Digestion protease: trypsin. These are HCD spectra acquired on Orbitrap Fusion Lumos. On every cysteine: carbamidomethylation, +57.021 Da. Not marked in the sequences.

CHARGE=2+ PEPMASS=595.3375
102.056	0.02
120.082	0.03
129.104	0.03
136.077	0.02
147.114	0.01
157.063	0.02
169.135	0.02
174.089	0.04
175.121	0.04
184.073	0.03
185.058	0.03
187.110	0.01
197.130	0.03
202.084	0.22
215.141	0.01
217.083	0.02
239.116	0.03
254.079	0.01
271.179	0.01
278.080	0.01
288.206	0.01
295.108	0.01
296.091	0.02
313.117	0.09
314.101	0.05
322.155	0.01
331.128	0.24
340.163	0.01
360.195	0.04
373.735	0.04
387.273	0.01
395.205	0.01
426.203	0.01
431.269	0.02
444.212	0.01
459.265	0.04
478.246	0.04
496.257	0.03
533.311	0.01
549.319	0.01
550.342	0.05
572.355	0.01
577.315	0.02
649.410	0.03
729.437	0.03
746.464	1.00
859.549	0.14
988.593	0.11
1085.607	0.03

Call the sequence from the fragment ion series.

The precursor has m/z 595.3375 and charge 2+, which gives a neutral mass of 1188.660 Da.

Here is the y series, read from the C-terminus and starting from water plus a proton (19.018):
y1 175.121: +156.103 = R
y2 288.206: +113.085 = L/I
y3 387.273: +99.067 = V
y4 550.342: +163.069 = Y
y5 649.410: +99.068 = V
y6 746.464: +97.054 = P
y7 859.549: +113.085 = L/I
y8 988.593: +129.044 = E
From the final y ion to the full peptide (MH+): 201.07 = a gap, perhaps N + S

b ions, from the N-terminus, starting at a proton (1.007):
b2 202.084: +201.077 = a gap, perhaps N + S
b3 331.128: +129.044 = E
b4 444.212: +113.084 = L/I

These steps get as far as [201.077 Da]ELPVYVLR, leaving the gaps open. L is written for L/I.

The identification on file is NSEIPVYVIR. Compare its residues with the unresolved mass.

NS accounts for the 201.077 gap (calc. 201.075).
The peptide's calculated mass is 1188.650 Da.

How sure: 99%
Annotated peaks:
m/z 102.056: immonium E
m/z 136.077: immonium Y
m/z 169.135: internal-PV-CO
m/z 174.089: a2
m/z 175.121: y1
m/z 184.073: b2-H2O
m/z 185.058: b2-NH3
m/z 197.130: internal-PV
m/z 202.084: b2
m/z 217.083: internal-SE
m/z 271.179: y2-NH3
m/z 288.206: y2
m/z 313.117: b3-H2O
m/z 314.101: b3-NH3
m/z 331.128: b3
m/z 360.195: internal-PVY
m/z 373.735: y6^2+
m/z 387.273: y3
m/z 426.203: b4-H2O
m/z 444.212: b4
m/z 459.265: internal-PVYV
m/z 533.311: y4-NH3
m/z 550.342: y4
m/z 649.410: y5
m/z 729.437: y6-NH3
m/z 746.464: y6
m/z 859.549: y7
m/z 988.593: y8